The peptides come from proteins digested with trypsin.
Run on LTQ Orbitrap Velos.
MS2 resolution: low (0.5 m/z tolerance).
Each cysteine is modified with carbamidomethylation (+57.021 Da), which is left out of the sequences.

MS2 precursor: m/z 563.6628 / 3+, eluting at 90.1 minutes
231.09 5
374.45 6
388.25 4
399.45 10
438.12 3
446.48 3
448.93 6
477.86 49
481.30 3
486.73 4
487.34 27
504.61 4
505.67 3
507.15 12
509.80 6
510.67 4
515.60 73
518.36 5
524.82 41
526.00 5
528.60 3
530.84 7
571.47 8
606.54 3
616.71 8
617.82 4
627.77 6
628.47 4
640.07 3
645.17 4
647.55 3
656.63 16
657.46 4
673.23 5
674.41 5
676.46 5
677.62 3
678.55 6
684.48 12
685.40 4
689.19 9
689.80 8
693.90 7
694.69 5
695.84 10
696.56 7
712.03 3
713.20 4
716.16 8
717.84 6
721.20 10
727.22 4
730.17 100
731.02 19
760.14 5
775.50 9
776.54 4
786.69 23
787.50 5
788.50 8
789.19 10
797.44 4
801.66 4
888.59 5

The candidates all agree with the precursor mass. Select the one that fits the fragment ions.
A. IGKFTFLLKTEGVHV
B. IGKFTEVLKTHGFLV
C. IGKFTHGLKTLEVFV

Candidate B. b and y ion matches: 10 for A, 17 for B and 9 for C.

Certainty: 99%
Peak identities: y2 (231.09); b13+++ (487.34); y13+++ or y9++ (507.15); b14+++ (524.82); b12++ (656.63); y6 (673.23); b6 (676.46); y12++ (695.84); b13-H2O++ (721.20); b13++ (730.17); b7 (775.50); b7 13C (776.54); b14++ (786.69); y14++ (788.50); b8 (888.59)